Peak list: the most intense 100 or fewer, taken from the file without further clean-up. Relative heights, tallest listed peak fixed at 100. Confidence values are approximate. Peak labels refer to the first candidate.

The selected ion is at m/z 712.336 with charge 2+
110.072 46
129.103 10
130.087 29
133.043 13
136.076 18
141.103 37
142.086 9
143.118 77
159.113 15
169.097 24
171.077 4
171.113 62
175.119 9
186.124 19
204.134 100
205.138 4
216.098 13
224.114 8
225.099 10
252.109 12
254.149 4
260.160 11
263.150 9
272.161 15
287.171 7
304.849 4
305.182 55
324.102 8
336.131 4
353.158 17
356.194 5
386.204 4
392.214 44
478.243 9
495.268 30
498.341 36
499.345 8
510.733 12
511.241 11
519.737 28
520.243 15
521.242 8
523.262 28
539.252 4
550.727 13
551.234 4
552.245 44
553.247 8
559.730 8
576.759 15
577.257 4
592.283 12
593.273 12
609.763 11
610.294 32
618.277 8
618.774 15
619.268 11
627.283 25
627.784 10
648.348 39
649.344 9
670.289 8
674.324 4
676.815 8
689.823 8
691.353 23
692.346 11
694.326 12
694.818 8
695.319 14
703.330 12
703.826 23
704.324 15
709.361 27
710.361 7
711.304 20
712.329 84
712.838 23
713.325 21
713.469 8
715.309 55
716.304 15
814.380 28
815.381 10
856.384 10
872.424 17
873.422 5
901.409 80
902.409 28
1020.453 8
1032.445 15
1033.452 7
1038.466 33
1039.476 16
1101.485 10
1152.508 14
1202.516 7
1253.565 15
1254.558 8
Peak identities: 204.134 [y2 +KG]; 305.182 [y3 +T]; 392.214 [y4 +S]; 552.245 [y5 +C(cam)]; 715.309 [y6 +Y]; 814.380 [y7 +V]; 901.409 [y8 +S]; 1038.466 [y9 +H]; 519.737 [y9^2]; 1152.508 [y10 +N]; 576.759 [y10^2]; 1253.565 [y11 +T]; 627.283 [y11^2]; 676.815 [y12^2 +V]; 171.113 [b2 +AV]; 272.161 [b3 +T]; 386.204 [b4 +N]; 523.262 [b5 +H]; 610.294 [b6 +S]; 709.361 [b7 +V]; 872.424 [b8 +Y]; 186.124 [y2-H2O]; 287.171 [y3-H2O]; 1020.453 [y9-H2O]; 510.733 [y9-H2O^2]; 618.277 [y11-H2O^2]; 618.774 [y11-NH3^2]; 254.149 [b3-H2O]; 592.283 [b6-H2O]; 593.273 [b6-NH3]; 691.353 [b7-H2O]; 1101.485 [b10-H2O]; 1202.516 [b11-H2O]; 143.118 [a2]; 495.268 [a5]; 703.330 [prec-H2O^2]; 703.826 [prec-NH3^2]; 216.098 [int. TN]; 224.114 [int. NH-CO]; 225.099 [int. HS]; 252.109 [int. NH]; 324.102 [int. YC(cam)]; 353.158 [int. TNH]; 110.072 [imm. H]; 133.043 [imm. C(cam)]; 136.076 [imm. Y]; 205.138 [y2+i]; 520.243 [y9^2+i]; 553.247 [y5+i]; 577.257 [y10^2+i]; 627.784 [y11^2+i]; 704.324 [prec-NH3^2+i]; 710.361 [b7+i]; 815.381 [y7+i]; 873.422 [b8+i]; 902.409 [y8+i]; 1039.476 [y9+i]; 1254.558 [y11+i]
ID: AVTNHSVYC(cam)STKG (99%)
Modifications: carbamidomethylation on C9 | Calculated monoisotopic mass: 1422.6562 Da | Intensity explained: 68% | Cleavages seen: 11 of 12 | Taxon: Homo sapiens | Neutral mass: 1422.657 Da

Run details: This sample is of Homo sapiens origin. Fragmentation was done with HCD.